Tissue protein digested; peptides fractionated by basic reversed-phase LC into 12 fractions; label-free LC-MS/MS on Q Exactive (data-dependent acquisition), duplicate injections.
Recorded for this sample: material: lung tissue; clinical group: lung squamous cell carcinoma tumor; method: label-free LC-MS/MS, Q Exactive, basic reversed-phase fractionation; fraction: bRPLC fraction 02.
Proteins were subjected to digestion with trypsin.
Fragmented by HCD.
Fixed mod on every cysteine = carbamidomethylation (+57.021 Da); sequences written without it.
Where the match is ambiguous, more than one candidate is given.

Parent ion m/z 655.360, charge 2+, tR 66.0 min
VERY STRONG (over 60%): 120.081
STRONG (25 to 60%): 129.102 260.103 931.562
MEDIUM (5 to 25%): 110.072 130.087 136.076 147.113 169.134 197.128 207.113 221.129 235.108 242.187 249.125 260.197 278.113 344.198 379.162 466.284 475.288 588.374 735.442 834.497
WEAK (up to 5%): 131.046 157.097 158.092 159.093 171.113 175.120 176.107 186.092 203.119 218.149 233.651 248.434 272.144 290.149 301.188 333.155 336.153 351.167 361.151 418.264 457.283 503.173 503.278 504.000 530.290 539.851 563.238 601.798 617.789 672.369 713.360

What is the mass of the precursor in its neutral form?
The expression (m/z − 1.00728) × 2 evaluates to 1308.705 Da.

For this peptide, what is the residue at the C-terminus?
Residue: lysine (K).

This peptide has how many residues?
A total of 12 residues.

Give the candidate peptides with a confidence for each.
* (carb)-SFTPVFLGSALK (0.99)

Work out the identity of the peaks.
120.081,imm F
260.103,b2-18
129.102,y1-18
931.562,y9
735.442,y7
169.134,PV-28 internal
475.288,y5
344.198,PVF internal
147.113,y1
197.128,PV internal
588.374,y6
278.113,b2
221.129,FT-28 internal
242.187,y2-18
130.087,y1-17
466.284,y9(2+)
379.162,b3
249.125,FT internal
260.197,y2
418.264,y4
457.283,PVFL internal
351.167,a3
131.046,b1
361.151,b3-18
171.113,LG internal

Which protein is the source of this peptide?
Elongation factor G, mitochondrial (GFM1, Q96RP9), residues 291 to 302.

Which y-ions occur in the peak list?
y1, y2, y4, y5, y6, y7 and y9.

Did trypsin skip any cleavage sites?
Zero.